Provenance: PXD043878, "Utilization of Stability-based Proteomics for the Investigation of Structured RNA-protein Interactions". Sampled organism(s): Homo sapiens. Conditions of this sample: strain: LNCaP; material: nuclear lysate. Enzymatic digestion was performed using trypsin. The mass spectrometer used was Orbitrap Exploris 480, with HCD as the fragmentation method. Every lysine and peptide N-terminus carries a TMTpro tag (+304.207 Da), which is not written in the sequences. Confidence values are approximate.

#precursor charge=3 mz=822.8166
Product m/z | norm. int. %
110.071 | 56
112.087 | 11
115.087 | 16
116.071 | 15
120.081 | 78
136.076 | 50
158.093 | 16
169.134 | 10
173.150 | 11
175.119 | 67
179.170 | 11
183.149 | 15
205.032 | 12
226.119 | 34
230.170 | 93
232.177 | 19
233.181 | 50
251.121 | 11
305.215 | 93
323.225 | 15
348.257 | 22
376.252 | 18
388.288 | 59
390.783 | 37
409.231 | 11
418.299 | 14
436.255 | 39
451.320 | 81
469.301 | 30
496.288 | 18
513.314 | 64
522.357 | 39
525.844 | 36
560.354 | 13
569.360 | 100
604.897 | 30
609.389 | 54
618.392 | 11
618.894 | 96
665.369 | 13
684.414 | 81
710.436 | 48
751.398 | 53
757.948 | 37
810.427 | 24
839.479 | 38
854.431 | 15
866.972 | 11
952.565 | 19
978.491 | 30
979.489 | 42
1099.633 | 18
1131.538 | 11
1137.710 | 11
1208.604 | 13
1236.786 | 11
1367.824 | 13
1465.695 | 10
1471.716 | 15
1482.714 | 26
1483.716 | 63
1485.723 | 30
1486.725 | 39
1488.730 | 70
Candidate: AKELSVMFIETSAK
Posterior probability: 99%
Close rivals: -
Modified residues: only the fixed ones; Chemical formula: C93[13C]21H191N19[15N]6O31S; Calculated monoisotopic mass: 2465.4385 Da; Precursor error: -4.3 ppm; Intensity explained: 43%; Bonds covered: 12 of 13; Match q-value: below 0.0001; Source protein: Ras-related protein Rab-6B (RAB6B, Q9NRW1); Protein's organism: Homo sapiens; Stretches of unproven order: K2-E3
Peak identities: 451.320 -> y1; 522.357 -> y2; 609.389 -> y3; 710.436 -> y4; 839.479 -> y5; 952.565 -> y6; 1099.633 -> y7; 665.369 -> y9 2+; 376.252 -> b1; 469.301 -> b3 2+; 525.844 -> b4 2+; 1137.710 -> b5; 569.360 -> b5 2+; 1236.786 -> b6; 618.894 -> b6 2+; 1367.824 -> b7; 684.414 -> b7 2+; 757.948 -> b8 2+; 560.354 -> b5-H2O 2+; 348.257 -> a1; 120.081 -> F immonium; 305.215 -> intact tag